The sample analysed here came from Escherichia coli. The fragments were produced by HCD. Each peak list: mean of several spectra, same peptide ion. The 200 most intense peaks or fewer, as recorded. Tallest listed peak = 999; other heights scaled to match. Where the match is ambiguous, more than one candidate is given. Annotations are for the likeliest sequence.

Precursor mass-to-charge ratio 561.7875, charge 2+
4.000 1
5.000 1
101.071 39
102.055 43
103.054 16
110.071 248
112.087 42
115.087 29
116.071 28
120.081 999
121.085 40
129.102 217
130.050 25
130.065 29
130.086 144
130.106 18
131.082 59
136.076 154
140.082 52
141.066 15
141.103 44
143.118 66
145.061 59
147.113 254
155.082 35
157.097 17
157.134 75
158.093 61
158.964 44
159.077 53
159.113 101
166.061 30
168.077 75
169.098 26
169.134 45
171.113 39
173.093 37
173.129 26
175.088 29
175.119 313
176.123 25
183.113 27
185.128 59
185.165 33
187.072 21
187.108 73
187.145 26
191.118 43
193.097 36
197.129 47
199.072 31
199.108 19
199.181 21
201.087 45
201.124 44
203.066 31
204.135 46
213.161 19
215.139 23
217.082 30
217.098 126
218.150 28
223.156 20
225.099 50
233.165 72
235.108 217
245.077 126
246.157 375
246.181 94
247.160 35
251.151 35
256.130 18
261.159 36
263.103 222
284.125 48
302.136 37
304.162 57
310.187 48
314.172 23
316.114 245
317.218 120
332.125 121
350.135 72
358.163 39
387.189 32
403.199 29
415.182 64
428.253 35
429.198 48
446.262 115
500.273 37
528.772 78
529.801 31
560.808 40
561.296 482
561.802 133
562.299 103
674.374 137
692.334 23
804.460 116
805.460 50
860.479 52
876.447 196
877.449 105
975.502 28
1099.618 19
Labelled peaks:
| m/z | ion |
|---|---|
| 102.055 | imm(E) |
| 120.081 | imm(F) |
| 121.085 | imm(F) isotope |
| 129.102 | y1-H2O |
| 130.086 | y1-NH3 |
| 147.113 | y1 |
| 235.108 | a2 |
| 246.181 | y2 |
| 263.103 | b2 |
| 284.125 | int. DSV-H2O |
| 302.136 | int. DSV |
| 316.114 | int. N(deam)EA |
| 317.218 | y3 |
| 332.125 | b3-H2O |
| 350.135 | b3 |
| 358.163 | int. LN(deam)E |
| 415.182 | int. N(deam)EAV |
| 428.253 | y4-H2O |
| 429.198 | int. LN(deam)EA |
| 446.262 | y4 |
| 674.374 | y6 |
| 860.479 | y8 |
| 975.502 | y9 |
Sequences that fit:
1. FDSVLN(deam)EAVK (confidence 0.99)
PTMs: deamidation on N6; Formula: C50H79N11O18; Bond coverage: 8 of 9; Protein's organism: Escherichia coli; Residues whose order the peaks leave open: L5-N6